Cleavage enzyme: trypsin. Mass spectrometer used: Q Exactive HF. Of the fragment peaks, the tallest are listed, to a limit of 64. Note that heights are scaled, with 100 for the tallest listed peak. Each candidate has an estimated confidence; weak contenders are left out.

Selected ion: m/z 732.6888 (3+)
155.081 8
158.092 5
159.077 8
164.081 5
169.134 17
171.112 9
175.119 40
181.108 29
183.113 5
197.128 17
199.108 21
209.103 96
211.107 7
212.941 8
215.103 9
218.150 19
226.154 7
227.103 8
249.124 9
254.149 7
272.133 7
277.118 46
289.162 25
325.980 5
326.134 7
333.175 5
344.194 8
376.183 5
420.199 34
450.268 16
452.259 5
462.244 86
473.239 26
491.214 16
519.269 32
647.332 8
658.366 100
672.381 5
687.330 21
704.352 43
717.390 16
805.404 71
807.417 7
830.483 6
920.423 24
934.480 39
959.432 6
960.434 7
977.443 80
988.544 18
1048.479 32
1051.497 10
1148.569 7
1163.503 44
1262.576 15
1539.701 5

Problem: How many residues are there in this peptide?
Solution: 21 residues long.

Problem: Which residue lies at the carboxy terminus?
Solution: It is arginine (R).

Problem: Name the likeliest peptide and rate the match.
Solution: HAPGVPVFEVDAGDTGQVMNR 99%

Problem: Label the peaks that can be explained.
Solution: int. PG at 155.081 | y1-NH3 at 158.092 | int. TG at 159.077 | int. VP-CO at 169.134 | y1 at 175.119 | a2 at 181.108 | int. VP at 197.128 | b2 at 209.103 | int. VD at 215.103 | int. FE-CO at 249.124 | int. PGV at 254.149 | y2-NH3 at 272.133 | int. FE at 277.118 | y2 at 289.162 | int. PVF at 344.194 | int. VFE at 376.183 | y3 at 420.199 | int. PGVPV at 450.268 | b5 at 462.244 | int. PVFE at 473.239 | int. FEVD at 491.214 | y4 at 519.269 | y5 at 647.332 | b7 at 658.366 | y6-NH3 at 687.330 | y6 at 704.352 | y7 at 805.404 | y8 at 920.423 | b9 at 934.480 | y9-H2O at 959.432 | y9 at 977.443 | y10 at 1048.479 | b11 at 1148.569 | y11 at 1163.503 | y12 at 1262.576

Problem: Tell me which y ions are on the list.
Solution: y1, y2, y3, y4, y5, y6, y7, y8, y9, y10, y11 and y12.

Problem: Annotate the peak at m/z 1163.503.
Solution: m/z 1163.503 is labelled y11, which refers to the last 11 residues (DAGDTGQVMNR), charge 1+.

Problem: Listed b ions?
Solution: b2, b5, b7, b9 and b11.

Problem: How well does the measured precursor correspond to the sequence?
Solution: The theoretical value, m/z 732.6883, yields a relative error of +0.7 ppm.